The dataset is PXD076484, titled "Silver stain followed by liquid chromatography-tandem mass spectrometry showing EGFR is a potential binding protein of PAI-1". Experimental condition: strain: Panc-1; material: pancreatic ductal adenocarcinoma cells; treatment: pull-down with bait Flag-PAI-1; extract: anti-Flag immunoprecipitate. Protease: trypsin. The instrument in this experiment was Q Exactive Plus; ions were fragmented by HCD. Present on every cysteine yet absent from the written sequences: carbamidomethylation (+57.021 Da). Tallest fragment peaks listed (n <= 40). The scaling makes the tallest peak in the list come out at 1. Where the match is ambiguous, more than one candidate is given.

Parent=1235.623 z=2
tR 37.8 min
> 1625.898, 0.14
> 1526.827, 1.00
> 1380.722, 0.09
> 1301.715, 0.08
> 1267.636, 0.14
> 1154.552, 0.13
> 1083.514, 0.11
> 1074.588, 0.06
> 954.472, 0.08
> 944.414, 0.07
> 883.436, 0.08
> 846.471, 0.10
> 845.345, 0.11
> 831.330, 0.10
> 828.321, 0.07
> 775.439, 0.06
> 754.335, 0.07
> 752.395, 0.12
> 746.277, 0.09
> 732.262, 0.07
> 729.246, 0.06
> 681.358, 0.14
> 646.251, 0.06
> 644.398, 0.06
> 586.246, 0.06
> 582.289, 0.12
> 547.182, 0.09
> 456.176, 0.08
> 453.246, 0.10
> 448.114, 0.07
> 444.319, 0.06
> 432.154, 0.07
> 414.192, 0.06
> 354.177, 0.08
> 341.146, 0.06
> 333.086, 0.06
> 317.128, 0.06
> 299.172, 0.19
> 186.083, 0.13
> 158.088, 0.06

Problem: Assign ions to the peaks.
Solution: 444.319 -> y4 | 644.398 -> y6 | 775.439 -> y7 | 846.471 -> y8 | 1074.588 -> y10 | 1301.715 -> y13 | 1526.827 -> y16 | 1625.898 -> y17 | 299.172 -> b3 | 586.246 -> b6 | 746.277 -> b7 | 845.345 -> b8 | 944.414 -> b9 | 729.246 -> b7-NH3 | 828.321 -> b8-NH3 | 317.128 -> internal GCV | 333.086 -> internal DGC | 354.177 -> internal PGAGA | 432.154 -> internal DGCV | 448.114 -> internal DDGC | 453.246 -> internal PGAGAV

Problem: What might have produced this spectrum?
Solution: NAIDDGCVVPGAGAVEVAMAEALIK
Chance of being right: 99%

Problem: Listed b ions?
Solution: b3, b6, b7, b8 and b9.

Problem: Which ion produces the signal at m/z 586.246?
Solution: m/z 586.246 is assigned as b6, that is, the first 6 residues (NAIDDG), charge 1+.